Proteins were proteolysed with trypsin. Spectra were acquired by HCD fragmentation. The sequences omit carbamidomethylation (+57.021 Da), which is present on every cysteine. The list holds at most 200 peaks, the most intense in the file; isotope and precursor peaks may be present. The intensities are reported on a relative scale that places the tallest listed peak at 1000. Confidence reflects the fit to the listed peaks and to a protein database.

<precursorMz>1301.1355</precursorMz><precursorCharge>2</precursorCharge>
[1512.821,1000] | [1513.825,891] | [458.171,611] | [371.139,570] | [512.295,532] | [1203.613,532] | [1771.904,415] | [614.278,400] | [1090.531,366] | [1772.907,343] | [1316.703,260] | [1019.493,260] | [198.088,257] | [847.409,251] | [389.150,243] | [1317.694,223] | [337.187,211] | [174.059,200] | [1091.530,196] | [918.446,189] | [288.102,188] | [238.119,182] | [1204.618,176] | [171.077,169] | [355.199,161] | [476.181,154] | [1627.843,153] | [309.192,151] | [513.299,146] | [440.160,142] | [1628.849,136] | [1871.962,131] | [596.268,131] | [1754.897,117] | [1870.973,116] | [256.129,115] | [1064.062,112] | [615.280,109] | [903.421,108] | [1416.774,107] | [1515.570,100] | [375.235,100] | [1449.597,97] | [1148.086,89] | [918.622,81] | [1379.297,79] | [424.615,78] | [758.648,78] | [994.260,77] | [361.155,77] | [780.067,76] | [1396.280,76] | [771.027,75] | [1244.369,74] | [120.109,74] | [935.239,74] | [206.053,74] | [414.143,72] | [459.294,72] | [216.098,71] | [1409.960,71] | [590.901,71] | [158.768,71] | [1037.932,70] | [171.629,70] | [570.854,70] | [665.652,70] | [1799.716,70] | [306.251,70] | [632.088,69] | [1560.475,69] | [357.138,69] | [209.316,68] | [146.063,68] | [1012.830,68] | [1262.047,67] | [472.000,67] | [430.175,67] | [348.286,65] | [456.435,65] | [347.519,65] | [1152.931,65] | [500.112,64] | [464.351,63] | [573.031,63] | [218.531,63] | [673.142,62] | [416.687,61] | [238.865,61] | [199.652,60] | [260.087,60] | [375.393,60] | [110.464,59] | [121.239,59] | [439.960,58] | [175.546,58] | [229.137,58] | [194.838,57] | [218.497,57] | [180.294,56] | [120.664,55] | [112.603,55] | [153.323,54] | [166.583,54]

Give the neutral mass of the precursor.
A neutral mass of 2600.256 Da follows from (m/z − 1.00728) × 2.

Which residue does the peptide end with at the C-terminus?
The residue is arginine (R).

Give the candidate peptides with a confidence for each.
(+42.01)-MNTSPGTVGSDPVILATAGYDHTVR (99%)

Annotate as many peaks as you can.
a1	146.063
b1	174.059
internal-NT-H2O	198.088
internal-NT	216.098
internal-PGT-H2O	238.119
internal-PGT	256.129
internal-GSD	260.087
b2	288.102
internal-PGTV	355.199
a3	361.155
b3-H2O	371.139
y3	375.235
b3	389.150
b4-H2O	458.171
b4	476.181
y4	512.295
y4 isotope	513.299
y7	847.409
y8	918.446
y9	1019.493
y10	1090.531
y10 isotope	1091.530
y11	1203.613
y11 isotope	1204.618
y12	1316.703
y14	1512.821
y14 isotope	1513.825
y15	1627.843
y15 isotope	1628.849
y17	1771.904
y17 isotope	1772.907
y18	1870.973
y18 isotope	1871.962

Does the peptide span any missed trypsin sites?
Count: 0.